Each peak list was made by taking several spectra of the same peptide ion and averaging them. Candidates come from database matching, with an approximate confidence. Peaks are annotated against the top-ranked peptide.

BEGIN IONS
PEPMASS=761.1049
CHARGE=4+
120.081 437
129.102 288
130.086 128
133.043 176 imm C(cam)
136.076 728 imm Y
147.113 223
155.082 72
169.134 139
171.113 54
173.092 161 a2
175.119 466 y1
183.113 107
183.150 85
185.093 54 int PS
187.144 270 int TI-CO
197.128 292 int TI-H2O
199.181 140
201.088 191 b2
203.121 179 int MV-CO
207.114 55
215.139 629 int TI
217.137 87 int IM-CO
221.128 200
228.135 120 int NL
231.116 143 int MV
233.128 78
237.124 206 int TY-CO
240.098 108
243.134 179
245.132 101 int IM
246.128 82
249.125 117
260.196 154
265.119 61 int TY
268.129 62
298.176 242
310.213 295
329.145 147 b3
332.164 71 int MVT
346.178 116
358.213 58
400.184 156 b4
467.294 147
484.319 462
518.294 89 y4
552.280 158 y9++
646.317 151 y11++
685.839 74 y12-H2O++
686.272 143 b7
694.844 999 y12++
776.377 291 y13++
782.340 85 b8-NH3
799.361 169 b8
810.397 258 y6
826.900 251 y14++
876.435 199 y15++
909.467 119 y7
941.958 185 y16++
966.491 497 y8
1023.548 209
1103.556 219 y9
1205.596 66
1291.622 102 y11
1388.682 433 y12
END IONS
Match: AEQAGDNLSC(cam)IMVTYPSTHGVYEETIR - near certain
PTMs: carbamidomethylation on C10 | Formula: C129H201N35O46S2 | Backbone bonds with an ion: 17 of 26 | From protein: Glycine dehydrogenase (decarboxylating) (gcvP, P33195) | Residues whose order the peaks leave open: A1-E2, G5-N7, S9-I11, S17-T18, Y22-E23, E24-I26

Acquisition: This sample is of Escherichia coli origin. Fragmented by HCD.